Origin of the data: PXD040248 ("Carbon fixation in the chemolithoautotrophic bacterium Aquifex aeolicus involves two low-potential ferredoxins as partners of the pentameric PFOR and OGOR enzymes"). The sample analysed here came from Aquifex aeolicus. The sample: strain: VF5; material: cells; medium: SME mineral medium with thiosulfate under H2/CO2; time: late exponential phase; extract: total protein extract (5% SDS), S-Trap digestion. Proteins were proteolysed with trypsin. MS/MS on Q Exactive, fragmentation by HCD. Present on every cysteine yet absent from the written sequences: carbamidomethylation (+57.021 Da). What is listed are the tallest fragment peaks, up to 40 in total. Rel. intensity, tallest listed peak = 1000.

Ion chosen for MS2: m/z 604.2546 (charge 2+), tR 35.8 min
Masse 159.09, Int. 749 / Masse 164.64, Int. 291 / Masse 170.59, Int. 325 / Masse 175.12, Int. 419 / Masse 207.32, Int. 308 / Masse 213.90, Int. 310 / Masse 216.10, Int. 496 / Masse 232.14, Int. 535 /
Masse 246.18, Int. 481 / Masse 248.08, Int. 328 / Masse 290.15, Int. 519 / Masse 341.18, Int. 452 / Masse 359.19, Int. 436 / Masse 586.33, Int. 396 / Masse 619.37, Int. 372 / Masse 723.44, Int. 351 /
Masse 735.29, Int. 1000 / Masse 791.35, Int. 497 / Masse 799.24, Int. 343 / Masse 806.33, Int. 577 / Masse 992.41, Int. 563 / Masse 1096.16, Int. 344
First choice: unidentified